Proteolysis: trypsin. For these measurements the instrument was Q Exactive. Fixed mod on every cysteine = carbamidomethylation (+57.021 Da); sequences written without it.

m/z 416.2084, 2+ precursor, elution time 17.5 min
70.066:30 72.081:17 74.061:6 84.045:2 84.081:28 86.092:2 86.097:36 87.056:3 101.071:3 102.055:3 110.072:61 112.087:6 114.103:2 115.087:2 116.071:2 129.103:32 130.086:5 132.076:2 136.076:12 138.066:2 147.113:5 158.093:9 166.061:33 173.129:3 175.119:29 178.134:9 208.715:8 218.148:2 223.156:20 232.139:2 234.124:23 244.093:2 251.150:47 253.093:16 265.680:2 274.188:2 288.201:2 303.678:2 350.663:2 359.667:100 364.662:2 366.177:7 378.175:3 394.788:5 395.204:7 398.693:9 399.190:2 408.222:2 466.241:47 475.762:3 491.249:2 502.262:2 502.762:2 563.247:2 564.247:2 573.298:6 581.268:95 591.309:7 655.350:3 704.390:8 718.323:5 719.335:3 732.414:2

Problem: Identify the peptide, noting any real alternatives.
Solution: LHDAGYR
Reliability: very strong, 99%

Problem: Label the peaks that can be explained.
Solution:
imm. L/I 86.10
imm. H 110.07
imm. R-17 112.09
imm. Y 136.08
y1-17 158.09
y1 175.12
a2 223.16
int. DAG 244.09
b2 251.15
int. HD 253.09
y6-18^2 350.66
y6^2 359.67
b3 366.18
y3-17 378.18
y3 395.20
y4 466.24
y5-17 564.25
y5 581.27
y6 718.32

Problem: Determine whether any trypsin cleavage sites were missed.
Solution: No missed sites.

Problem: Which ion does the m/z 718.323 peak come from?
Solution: m/z 718.323 = y6; the last 6 residues (HDAGYR), charge 1+.

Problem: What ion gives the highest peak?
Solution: m/z 359.667 is assigned as y6^2, that is, the last 6 residues (HDAGYR), charge 2+.